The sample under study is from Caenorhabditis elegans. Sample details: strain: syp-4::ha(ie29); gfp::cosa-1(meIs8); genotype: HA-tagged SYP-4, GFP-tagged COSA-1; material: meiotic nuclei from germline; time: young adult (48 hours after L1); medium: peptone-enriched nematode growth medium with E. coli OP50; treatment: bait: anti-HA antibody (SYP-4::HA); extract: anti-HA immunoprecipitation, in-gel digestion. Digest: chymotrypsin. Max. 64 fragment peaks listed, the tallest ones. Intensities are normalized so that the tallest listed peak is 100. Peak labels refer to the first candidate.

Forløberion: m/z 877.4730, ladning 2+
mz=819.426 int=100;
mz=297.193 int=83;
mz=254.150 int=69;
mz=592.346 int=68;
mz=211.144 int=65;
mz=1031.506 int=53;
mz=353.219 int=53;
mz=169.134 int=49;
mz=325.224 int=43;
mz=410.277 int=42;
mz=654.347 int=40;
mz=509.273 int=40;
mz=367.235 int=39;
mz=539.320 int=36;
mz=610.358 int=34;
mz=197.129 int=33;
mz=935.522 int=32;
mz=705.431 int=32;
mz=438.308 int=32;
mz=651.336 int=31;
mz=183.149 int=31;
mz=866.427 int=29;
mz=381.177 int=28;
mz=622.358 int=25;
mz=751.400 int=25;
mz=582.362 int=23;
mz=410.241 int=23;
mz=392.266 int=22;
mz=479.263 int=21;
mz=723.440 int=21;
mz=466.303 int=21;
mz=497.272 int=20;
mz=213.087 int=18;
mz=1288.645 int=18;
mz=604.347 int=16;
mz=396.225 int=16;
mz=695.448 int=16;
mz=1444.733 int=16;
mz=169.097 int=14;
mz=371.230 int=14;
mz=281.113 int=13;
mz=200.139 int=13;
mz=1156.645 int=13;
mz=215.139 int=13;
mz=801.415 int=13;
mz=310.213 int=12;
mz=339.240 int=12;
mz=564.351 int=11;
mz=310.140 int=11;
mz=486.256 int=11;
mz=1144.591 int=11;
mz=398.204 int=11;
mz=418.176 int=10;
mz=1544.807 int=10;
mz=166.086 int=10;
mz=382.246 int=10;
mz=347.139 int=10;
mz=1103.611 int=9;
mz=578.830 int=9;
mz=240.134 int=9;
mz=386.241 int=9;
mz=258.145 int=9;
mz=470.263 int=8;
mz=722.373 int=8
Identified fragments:
| m/z | ion |
|---|---|
| 819.426 | y7 |
| 297.193 | internal PAK |
| 254.150 | internal PVG |
| 592.346 | b7-H2O |
| 211.144 | b2 |
| 1031.506 | y9 |
| 353.219 | internal PVGV |
| 410.277 | internal PAKL |
| 654.347 | internal PAKLED |
| 509.273 | internal PDPAK |
| 367.235 | b4 |
| 539.320 | internal PAKLE |
| 610.358 | b7 |
| 935.522 | b10 |
| 705.431 | b8-H2O |
| 438.308 | a5 |
| 651.336 | y5 |
| 183.149 | a2 |
| 381.177 | internal PDPA |
| 622.358 | internal PDPAKL |
| 582.362 | a7 |
| 410.241 | internal PVGVG |
| 723.440 | b8 |
| 466.303 | b5 |
| 497.272 | internal PVGVGS |
| 1288.645 | y12 |
| 695.448 | a8 |
| 1444.733 | y14 |
| 371.230 | internal KLE |
| 281.113 | y2 |
| 801.415 | y7-H2O |
| 310.213 | b3 |
| 339.240 | a4 |
| 310.140 | internal PDP |
| 486.256 | internal KLED |
| 1144.591 | y10 |
| 166.086 | y1 |
| 1103.611 | b12 |
| 240.134 | internal GSI-H2O |
| 258.145 | internal GSI |
| 722.373 | y6 |
Sequence: IPVGVGSIPDPAKLEDF (almost certain, 99%)
Error: +0.9 ppm | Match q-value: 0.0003 | Taxon: Caenorhabditis elegans | Neutral mass: 1752.931 Da